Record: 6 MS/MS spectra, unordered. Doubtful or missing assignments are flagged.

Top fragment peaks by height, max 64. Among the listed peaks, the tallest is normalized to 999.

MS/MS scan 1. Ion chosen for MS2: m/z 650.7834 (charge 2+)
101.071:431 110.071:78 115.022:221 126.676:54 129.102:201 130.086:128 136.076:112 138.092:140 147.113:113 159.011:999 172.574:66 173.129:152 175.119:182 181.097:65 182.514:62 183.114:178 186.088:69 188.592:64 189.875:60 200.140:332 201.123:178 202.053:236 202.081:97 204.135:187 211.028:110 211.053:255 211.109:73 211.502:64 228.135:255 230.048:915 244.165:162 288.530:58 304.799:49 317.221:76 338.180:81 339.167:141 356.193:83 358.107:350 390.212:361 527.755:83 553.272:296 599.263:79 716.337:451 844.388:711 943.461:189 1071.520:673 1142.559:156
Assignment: none found

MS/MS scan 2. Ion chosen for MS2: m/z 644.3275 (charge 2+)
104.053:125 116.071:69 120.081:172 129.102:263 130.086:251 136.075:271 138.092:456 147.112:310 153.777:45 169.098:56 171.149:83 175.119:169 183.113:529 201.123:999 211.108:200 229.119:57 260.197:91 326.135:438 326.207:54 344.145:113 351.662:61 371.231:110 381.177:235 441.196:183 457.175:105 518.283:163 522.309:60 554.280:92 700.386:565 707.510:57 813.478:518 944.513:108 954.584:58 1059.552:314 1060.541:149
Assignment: not identified

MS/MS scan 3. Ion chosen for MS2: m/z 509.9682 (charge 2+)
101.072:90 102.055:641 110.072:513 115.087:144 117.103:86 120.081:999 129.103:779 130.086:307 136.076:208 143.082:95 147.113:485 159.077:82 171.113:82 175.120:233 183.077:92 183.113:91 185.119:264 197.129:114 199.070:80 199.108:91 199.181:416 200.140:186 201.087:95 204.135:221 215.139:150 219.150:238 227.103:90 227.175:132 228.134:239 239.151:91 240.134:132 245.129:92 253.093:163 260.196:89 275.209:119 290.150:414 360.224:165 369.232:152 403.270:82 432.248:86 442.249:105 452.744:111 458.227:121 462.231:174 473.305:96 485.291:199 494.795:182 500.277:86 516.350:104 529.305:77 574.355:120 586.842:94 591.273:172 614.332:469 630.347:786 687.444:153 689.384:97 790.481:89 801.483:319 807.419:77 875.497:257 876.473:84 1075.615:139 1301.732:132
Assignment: unassigned

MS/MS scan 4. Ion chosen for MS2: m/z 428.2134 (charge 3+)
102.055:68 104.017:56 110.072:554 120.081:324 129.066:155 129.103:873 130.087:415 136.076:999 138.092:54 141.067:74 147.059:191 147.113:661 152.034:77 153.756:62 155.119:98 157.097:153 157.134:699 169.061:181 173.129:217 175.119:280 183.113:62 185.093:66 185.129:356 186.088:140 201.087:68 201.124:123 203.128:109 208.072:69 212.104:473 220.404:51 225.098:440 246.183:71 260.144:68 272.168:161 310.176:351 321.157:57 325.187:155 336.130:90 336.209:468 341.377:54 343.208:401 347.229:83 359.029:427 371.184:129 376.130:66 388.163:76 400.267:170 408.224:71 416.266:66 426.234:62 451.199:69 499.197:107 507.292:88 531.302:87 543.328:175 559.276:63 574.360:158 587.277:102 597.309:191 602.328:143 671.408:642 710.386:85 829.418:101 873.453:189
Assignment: GQSHYLC[+71.0371]LYK (90%)
Fragment matches: y1 (147.11), y2 (310.18), y4 (597.31), y5 (710.39), y6 (873.45), b2 (186.09), y1-18 (129.10), y1-17 (130.09), b2-17 (169.06), internal SHY (388.16), internal YLC[+71.0371] (451.20), immonium H (110.07), immonium Y (136.08)

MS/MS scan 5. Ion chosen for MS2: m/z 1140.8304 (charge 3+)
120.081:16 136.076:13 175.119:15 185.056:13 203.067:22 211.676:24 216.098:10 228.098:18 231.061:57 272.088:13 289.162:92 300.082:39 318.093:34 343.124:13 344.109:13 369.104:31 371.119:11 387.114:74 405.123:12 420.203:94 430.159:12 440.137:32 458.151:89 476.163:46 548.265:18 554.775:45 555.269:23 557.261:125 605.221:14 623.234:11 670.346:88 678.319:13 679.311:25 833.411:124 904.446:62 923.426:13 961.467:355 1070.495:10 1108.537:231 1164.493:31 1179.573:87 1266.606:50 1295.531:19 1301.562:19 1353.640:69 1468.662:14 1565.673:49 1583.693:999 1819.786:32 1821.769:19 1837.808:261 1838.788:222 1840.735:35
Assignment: unassigned

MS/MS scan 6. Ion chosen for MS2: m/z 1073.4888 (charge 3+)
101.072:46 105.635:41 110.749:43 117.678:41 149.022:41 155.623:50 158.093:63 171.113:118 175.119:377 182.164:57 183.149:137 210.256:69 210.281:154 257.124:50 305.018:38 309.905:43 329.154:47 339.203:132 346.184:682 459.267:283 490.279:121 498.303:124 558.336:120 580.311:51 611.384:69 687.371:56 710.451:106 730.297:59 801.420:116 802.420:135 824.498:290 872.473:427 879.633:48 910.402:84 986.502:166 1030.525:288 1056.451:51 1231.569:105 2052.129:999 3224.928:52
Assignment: no confident match

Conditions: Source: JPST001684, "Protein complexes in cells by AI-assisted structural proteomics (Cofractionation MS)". Organism(s): Bacillus subtilis subsp. subtilis str. 168. The digestion used trypsin. Data were collected on Q Exactive.